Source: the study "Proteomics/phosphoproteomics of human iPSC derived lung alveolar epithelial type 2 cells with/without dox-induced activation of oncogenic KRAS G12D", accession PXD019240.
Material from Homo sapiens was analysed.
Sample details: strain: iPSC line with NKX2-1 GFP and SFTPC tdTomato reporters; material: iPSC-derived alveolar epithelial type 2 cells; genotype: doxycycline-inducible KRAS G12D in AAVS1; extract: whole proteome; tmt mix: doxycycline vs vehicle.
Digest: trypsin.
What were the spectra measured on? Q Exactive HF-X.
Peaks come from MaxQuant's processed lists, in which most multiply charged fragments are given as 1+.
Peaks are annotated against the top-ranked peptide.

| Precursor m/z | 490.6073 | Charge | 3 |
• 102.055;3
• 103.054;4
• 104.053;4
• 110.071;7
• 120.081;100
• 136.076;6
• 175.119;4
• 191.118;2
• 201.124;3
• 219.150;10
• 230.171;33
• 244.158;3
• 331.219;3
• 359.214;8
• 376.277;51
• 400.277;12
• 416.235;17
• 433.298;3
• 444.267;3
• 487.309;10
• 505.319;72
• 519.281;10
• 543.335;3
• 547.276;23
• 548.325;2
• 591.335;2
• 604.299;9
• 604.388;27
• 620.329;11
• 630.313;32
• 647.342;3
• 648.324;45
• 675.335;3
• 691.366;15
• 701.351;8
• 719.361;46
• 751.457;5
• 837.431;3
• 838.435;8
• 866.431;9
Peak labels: y1 (376.277); y2 (505.319); y3 (604.388); y4 (751.457); b1 (359.214); b2 (416.235); b3 (547.276); b4 (648.324); b5 (719.361); b6 (866.431); y2-H2O (487.309); y2-H2O(2+) (244.158); b4-H2O (630.313); b5-H2O (701.351); a1 (331.219); a3 (519.281); a4 (620.329); a5 (691.366); a6 (838.435); immonium E (102.055); immonium M (104.053); immonium F (120.081); intact tag (230.171)
Candidate: (+229.16)-EGMTAFVEK(+229.16)
Probability: 99%
Modified residues: a TMT 6/10/11-plex tag on the N-terminus and a TMT 6/10/11-plex tag on K9; Calculated monoisotopic mass: 1468.8001 Da; Error: -0.1 ppm; Backbone bonds with an ion: 8 of 8; Protein match: Enoyl-CoA hydratase, mitochondrial (ECHS1, P30084); Residues: 274-282; Organism: Homo sapiens